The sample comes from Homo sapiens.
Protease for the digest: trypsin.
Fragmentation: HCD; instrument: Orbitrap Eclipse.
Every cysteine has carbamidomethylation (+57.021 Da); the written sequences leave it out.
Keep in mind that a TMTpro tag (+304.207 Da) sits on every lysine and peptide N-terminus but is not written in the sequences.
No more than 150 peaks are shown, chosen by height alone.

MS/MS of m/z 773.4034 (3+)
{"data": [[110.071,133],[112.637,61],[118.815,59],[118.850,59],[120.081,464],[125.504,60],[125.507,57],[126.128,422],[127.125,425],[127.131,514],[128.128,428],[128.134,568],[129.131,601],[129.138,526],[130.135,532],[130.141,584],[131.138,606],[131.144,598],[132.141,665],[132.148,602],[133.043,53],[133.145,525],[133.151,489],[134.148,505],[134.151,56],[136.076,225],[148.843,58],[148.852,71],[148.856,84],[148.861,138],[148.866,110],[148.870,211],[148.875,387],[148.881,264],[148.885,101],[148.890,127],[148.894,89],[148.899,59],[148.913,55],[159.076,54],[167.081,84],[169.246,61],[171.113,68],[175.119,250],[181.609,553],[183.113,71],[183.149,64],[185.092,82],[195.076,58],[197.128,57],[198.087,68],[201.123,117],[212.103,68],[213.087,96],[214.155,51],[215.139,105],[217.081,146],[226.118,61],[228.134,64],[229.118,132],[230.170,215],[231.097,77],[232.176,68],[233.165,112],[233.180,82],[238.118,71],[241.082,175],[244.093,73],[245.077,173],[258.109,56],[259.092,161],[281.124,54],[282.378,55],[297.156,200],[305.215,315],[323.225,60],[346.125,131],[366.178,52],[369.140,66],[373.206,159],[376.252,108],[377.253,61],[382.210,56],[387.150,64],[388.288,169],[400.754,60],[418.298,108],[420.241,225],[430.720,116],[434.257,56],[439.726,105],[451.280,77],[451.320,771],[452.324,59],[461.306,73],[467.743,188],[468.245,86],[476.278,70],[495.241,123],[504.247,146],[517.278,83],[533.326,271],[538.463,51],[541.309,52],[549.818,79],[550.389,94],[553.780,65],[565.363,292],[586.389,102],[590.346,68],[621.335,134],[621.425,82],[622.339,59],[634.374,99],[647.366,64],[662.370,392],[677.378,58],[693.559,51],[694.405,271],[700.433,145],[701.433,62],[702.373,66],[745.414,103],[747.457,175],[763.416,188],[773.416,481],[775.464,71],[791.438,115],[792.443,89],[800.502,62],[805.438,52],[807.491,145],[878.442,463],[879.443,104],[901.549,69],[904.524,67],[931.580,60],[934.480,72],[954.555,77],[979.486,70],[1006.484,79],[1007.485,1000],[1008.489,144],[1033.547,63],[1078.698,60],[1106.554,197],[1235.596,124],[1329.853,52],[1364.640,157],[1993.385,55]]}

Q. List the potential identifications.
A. DLETDEVEEFLENK, high

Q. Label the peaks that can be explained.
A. [(120.081, "Imm-F"), (126.128, "tag reporter"), (127.125, "tag reporter"), (127.131, "tag reporter"), (128.128, "tag reporter"), (128.134, "tag reporter"), (129.131, "tag reporter"), (129.138, "tag reporter"), (130.135, "tag reporter"), (130.141, "tag reporter"), (131.138, "tag reporter"), (131.144, "tag reporter"), (132.141, "tag reporter"), (132.148, "tag reporter"), (133.145, "tag reporter"), (133.151, "tag reporter"), (134.148, "tag reporter"), (134.151, "tag reporter"), (305.215, "intact tag"), (346.125, "internal ETD"), (420.241, "b1"), (451.320, "y1"), (452.324, "y1 iso1"), (504.247, "internal FLEN"), (533.326, "b2"), (565.363, "y2"), (634.374, "a3"), (662.370, "b3"), (677.378, "y3-NH3"), (694.405, "y3"), (763.416, "b4"), (807.491, "y4"), (878.442, "b5"), (879.443, "b5 iso1"), (954.555, "y5"), (979.486, "a6"), (1007.485, "b6"), (1008.489, "b6 iso1"), (1106.554, "b7"), (1235.596, "b8"), (1364.640, "b9")]

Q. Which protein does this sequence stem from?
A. Transcription regulator protein BACH1 (BACH1, O14867), residues 164 to 177.

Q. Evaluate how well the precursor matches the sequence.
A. The error is +2.6 ppm relative to the theoretical m/z of 773.4014.